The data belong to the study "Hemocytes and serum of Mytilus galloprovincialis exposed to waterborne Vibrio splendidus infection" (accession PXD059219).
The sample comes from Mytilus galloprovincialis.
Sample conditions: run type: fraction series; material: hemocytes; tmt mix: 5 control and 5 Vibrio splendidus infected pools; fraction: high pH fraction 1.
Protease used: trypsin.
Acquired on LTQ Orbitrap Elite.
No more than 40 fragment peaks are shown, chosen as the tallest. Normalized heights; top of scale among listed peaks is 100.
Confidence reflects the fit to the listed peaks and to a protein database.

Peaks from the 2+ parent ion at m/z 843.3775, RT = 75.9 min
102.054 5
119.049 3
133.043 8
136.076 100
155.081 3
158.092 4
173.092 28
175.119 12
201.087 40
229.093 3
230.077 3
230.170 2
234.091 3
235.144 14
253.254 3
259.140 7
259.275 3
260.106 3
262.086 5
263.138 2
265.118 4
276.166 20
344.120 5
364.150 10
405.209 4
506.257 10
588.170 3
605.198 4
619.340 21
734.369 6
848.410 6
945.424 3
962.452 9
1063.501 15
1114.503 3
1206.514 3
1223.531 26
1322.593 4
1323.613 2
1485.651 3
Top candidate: AEYVC(cam)TNNDITETR
Conf.: very high
Close rivals: nothing close
Elemental formula: C68H108N20O28S | Precursor mass error: +2.5 ppm | Share of listed intensity explained: 92% | Backbone bonds with an ion: 12 of 13 | From protein: Galectin (MGAL_10B009328, A0A8B6G7F6) | Position in protein: 138-151 | Measured neutral mass: 1684.740 Da | Residues the ladder does not order: A1-E2
Matched peaks:
102.054 5 imm. E
119.049 3 ?
133.043 8 imm. C(cam)
136.076 100 imm. Y
155.081 3 ?
158.092 4 y1-NH3
173.092 28 a2
175.119 12 y1
201.087 40 b2
229.093 3 internal NN
230.077 3 internal ND
230.170 2 ?
234.091 3 internal C(cam)T-CO
235.144 14 internal YV-CO
253.254 3 ?
259.140 7 y2-NH3
259.275 3 ?
260.106 3 internal VC(cam)
262.086 5 internal C(cam)T
263.138 2 internal YV
265.118 4 ?
276.166 20 y2
344.120 5 internal NND
364.150 10 b3
405.209 4 y3
506.257 10 y4
588.170 3 ?
605.198 4 ?
619.340 21 y5
734.369 6 y6
848.410 6 y7
945.424 3 y8-NH3
962.452 9 y8
1063.501 15 y9
1114.503 3 ?
1206.514 3 y10-NH3
1223.531 26 y10
1322.593 4 y11
1323.613 2 ?
1485.651 3 y12